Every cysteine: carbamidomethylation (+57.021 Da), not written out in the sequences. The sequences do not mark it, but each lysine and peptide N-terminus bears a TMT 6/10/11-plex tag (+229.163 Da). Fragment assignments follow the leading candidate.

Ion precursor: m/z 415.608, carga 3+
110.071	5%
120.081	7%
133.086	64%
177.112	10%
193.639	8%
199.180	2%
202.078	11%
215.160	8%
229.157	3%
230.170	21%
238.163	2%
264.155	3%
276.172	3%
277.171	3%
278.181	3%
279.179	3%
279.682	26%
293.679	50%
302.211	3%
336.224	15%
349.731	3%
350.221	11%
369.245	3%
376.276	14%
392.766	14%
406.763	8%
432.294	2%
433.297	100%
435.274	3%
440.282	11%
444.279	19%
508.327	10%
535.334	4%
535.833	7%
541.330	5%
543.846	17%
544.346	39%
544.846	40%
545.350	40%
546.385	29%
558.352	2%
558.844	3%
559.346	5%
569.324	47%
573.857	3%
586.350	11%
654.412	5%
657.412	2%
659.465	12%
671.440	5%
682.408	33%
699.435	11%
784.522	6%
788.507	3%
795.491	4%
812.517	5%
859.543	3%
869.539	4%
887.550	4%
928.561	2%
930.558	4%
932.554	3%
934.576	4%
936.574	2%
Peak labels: 193.639: b_1(2+) | 230.170: intact tag | 293.679: b_3(2+) | 350.221: b_4(2+) | 376.276: y_1 | 435.274: b_6(2+) | 546.385: y_3 | 558.352: a_3 | 569.324: b_3-NH3 | 586.350: b_3 | 659.465: y_4 | 671.440: a_4 | 682.408: b_4-NH3 | 699.435: b_4 | 859.543: y_6 | 869.539: b_6
Top hit: REALVAK (confidence 70%); alternatively RAELVAK (confidence 10%)
The peaks leave doubt about the order of one residue pair.

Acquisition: Organism: Chryseobacterium sp. P567. Cells lysed in 8 M urea/1% SDS with sonication, BCA quantified, reduced, alkylated, digested; peptides TMT-labelled, pooled, fractionated by high-pH C18 UPLC; fractions analysed on Orbitrap Exploris 480. Sample details: strain: WX1; material: cells; time: 24 h; medium: doxycycline degradation medium. Proteins were proteolysed with trypsin. Peptides were fragmented with HCD and the spectra were recorded on Orbitrap Exploris 480.